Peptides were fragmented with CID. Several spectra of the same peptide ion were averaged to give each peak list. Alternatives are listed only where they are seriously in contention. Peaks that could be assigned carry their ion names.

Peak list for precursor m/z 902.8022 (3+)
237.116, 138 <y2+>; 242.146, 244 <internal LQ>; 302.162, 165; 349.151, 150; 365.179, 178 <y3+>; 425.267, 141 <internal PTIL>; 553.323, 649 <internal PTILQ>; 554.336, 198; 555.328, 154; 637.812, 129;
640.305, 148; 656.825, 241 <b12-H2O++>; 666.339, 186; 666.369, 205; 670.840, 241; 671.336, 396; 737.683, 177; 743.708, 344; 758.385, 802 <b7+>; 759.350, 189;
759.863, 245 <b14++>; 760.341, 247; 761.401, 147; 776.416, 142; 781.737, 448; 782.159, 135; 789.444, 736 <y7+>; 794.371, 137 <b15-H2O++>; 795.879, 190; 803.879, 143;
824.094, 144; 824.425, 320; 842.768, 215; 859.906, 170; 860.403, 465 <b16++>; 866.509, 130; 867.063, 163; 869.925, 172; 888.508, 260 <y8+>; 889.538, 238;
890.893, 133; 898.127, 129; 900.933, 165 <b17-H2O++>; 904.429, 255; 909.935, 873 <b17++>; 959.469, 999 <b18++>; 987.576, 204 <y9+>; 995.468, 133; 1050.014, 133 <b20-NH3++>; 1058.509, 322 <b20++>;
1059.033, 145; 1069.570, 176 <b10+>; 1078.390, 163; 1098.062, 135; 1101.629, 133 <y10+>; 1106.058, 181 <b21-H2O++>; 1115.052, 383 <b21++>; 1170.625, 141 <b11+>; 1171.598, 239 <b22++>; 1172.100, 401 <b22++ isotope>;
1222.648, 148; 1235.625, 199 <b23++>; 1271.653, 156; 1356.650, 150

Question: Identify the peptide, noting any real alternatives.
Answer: AHAHELVPTITC(cam)TSSNVVPTILQAF [high]

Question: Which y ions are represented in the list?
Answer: y2, y3, y7, y8, y9 and y10.

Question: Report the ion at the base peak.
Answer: mz=959.469; ion=b18++; description=the first 18 residues (AHAHELVPTITCTSSNVV), charge 2+

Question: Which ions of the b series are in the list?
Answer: b7, b10, b11, b14, b16, b17, b18, b20, b21, b22 and b23.

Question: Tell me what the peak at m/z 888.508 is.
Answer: m/z 888.508 is labelled y8+, which refers to the last 8 residues (VPTILQAF), charge 1+.